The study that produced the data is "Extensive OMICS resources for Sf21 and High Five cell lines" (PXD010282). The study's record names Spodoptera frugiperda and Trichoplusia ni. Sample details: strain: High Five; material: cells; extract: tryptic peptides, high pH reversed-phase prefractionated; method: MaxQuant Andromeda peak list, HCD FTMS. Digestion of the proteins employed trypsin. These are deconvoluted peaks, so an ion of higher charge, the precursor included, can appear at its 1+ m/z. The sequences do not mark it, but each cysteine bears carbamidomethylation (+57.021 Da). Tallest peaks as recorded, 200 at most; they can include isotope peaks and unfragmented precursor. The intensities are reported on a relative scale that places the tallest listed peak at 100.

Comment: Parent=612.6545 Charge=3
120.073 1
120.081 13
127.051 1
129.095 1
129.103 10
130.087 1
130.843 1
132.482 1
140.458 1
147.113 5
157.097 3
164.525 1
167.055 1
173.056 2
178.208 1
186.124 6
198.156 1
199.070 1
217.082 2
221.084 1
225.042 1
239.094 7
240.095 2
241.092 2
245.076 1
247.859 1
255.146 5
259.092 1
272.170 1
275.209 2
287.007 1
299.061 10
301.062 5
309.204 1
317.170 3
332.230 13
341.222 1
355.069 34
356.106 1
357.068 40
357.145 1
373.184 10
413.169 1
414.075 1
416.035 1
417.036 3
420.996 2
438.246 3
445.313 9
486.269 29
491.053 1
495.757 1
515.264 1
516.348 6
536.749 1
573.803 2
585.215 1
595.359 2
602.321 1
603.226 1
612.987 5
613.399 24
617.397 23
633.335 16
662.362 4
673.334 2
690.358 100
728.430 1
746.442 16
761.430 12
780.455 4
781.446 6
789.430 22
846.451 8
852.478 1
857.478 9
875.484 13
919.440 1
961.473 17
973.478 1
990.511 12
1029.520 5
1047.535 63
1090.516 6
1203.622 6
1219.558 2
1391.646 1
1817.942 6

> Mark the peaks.
mz,ion
147.113,y1
275.209,y2
332.230,y3
445.313,y4
516.348,y5
617.397,y6
309.204,y6^2+
746.442,y7
875.484,y8
438.246,y8^2+
990.511,y9
495.757,y9^2+
1047.535,y10
573.803,y11^2+
1203.622,y12
602.321,y12^2+
373.184,b3
486.269,b4
633.335,b5
317.170,b5^2+
690.358,b6
789.430,b7
846.451,b8
961.473,b9
1090.516,b10
1219.558,b11
1391.646,b13
129.103,y1-H2O
130.087,y1-NH3
728.430,y7-H2O
857.478,y8-H2O
973.478,y9-NH3
1029.520,y10-H2O
515.264,y10-H2O^2+
673.334,b6-NH3
662.362,a6
761.430,a7
157.097,internal GV
173.056,internal GD
186.124,internal GK
199.070,internal TD-H2O
217.082,internal TD
245.076,internal DE
259.092,internal EE
120.081,immonium F

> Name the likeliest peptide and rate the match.
RTDIFGVGDEETAIGKK
Probability correct: 0.99

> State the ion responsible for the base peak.
m/z 690.358 = b6; the first 6 residues (RTDIFG), charge 1+.

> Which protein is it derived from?
SFRICE_002514 (SFRICE_002514, A0A2H1VZX9, Spodoptera frugiperda), residues 578 to 594 (not unique: other genes encoding it, 2).

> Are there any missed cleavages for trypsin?
2 in total, after R1 and K16.

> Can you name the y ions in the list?
y1, y2, y3, y4, y5, y6, y7, y8, y9, y10, y11 and y12.